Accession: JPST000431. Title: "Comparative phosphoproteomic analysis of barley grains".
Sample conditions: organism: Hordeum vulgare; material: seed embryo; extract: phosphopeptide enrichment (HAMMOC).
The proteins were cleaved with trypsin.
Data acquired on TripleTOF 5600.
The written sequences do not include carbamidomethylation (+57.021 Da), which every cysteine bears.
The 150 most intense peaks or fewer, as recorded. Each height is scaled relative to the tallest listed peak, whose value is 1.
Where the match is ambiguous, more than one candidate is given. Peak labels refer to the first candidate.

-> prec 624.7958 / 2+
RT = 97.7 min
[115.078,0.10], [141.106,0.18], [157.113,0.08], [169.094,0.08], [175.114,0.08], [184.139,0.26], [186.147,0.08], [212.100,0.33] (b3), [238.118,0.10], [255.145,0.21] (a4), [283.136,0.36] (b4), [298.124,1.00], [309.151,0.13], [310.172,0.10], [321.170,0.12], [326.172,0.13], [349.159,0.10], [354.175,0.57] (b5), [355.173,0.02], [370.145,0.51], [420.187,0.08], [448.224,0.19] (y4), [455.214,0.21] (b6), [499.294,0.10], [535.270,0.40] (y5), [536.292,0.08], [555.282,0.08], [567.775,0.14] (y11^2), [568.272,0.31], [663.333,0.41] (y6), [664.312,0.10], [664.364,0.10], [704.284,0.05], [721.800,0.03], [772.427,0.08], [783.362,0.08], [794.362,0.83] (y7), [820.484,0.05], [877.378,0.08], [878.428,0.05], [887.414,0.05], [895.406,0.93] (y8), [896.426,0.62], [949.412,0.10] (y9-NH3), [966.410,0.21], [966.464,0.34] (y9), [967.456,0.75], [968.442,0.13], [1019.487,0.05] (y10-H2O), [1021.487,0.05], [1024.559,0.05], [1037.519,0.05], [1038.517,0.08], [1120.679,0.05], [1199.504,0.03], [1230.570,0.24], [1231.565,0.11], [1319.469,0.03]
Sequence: GGPAATMQSAAMR [99%]
Calculated mass: 1247.5751 Da
Precursor error: +1.6 ppm
Bond coverage: 8 of 12
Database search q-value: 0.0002
Observed mass: 1247.577 Da